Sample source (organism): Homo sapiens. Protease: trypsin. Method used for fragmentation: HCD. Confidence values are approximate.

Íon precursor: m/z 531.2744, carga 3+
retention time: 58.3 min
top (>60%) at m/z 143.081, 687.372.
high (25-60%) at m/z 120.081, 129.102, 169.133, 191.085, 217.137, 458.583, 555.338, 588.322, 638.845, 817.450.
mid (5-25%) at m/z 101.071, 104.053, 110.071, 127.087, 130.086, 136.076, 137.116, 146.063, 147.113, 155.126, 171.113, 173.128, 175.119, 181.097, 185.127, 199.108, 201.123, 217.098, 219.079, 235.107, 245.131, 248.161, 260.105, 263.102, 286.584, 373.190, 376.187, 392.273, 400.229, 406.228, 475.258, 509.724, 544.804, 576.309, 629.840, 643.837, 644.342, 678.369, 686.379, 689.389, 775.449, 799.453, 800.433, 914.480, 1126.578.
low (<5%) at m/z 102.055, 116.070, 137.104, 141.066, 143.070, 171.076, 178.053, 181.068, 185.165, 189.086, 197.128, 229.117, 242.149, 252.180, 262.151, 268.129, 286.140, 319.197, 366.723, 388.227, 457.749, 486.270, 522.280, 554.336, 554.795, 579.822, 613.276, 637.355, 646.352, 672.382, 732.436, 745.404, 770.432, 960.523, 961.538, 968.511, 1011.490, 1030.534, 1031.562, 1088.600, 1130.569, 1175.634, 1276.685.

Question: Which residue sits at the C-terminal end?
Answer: Lysine, K.

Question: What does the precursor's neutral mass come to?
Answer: Taking the proton mass 1.00728 off the m/z and then multiplying by 3 gives 1590.801 Da.

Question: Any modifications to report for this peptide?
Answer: Nope.

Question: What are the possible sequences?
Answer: SMPTSGALDRVASATK
Estimated confidence: very high, 99%

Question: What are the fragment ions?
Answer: 104.053 = imm. M, 116.070 = y2-NH3++, 129.102 = y1-H2O, 130.086 = y1-NH3, 147.113 = y1, 191.085 = a2, 219.079 = b2, 242.149 = internal GAL, 248.161 = y2, 268.129 = internal PTS-H2O, 286.140 = internal PTS, 319.197 = y3, 366.723 = y7++, 406.228 = y4, 458.583 = y14+++, 544.804 = y11++, 588.322 = y12++, 629.840 = y13-H2O++, 638.845 = y13++, 678.369 = y14-H2O++, 687.372 = y14++, 732.436 = y7, 1088.600 = y11, 1175.634 = y12, 1276.685 = y13